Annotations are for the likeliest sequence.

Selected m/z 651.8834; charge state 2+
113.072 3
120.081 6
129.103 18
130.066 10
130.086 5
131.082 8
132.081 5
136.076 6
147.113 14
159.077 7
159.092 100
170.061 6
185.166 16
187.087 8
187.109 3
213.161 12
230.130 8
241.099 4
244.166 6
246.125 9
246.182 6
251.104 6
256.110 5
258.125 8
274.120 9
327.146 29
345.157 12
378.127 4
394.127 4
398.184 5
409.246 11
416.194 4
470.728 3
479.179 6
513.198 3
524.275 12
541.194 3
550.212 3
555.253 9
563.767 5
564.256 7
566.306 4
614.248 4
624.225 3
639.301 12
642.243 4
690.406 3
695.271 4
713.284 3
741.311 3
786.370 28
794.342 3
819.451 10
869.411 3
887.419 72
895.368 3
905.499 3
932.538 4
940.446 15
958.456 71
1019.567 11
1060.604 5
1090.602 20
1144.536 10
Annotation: 1090.60 -> y10, 129.10 -> y1-H2O, 185.17 -> a2, 147.11 -> y1, 213.16 -> b2, 1019.57 -> y9, 819.45 -> y7, 130.09 -> y1-NH3, 932.54 -> y8, 690.41 -> y6
Top hit: VLASIEETLSIK
Est. probability: 0.90
Competing matches: nothing close
Modifications: none | Formula: C58H103N13O20 | Backbone bonds with an ion: 6 of 11 | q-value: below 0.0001 | Taxon: Methanococcus maripaludis | Order taken from the database: V1-L2, E7-I11
Further peaks fit a co-eluting peptide: ASWATFDDYVK (2+, m/z 651.81): 159.08 -> b2, 246.18 -> y2, 345.16 -> b3, 409.25 -> y3, 416.19 -> b4, 524.28 -> y4, 639.30 -> y5, 786.37 -> y6, 887.42 -> y7, 958.46 -> y8, 1144.54 -> y9

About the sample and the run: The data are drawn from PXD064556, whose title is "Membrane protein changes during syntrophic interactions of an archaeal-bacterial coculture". Species in the dataset: Nitratidesulfovibrio vulgaris str. Hildenborough and Methanococcus maripaludis S2. The protein sample was treated with trypsin for digestion. Instrument: Orbitrap Exploris 480, HCD.